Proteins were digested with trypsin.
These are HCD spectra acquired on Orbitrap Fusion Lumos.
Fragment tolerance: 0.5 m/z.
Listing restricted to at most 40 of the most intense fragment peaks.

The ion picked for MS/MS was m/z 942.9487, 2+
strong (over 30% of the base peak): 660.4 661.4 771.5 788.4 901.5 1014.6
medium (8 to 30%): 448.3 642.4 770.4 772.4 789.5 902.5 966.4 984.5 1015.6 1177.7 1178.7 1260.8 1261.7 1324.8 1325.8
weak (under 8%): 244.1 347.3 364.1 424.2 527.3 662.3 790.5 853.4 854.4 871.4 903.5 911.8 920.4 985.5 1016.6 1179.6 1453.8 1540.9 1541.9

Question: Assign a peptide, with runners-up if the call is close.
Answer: GGETSEM[Oxidation]YLIQPDTSIK
Assignment confidence: almost certain, 99%

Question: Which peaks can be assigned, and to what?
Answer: y3 +SIK 347.3, y4 +T 448.3, y6 +PD 660.4, y7 +Q 788.4, y8 +I 901.5, y9 +L 1014.6, y10 +Y 1177.7, y11 +M[Oxidation] 1324.8, y12 +E 1453.8, y13 +S 1540.9, b3 +GGE 244.1, b8 871.4, b9 +L 984.5, y6-H2O 642.4, y7-H2O 770.4, b8-H2O 853.4, b9-H2O 966.4, y6 13C 661.4, y7 13C 789.5, b9 13C 985.5, y9 13C 1015.6, y10 13C 1178.7, y11 13C 1325.8, y13 13C 1541.9

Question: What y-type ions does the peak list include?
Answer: y3, y4, y6, y7, y8, y9, y10, y11, y12 and y13.

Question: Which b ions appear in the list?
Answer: b3, b8 and b9.

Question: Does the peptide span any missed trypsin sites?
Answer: No.

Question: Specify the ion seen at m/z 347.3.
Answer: The ion y3 accounts for m/z 347.3: the last 3 residues (SIK), charge 1+.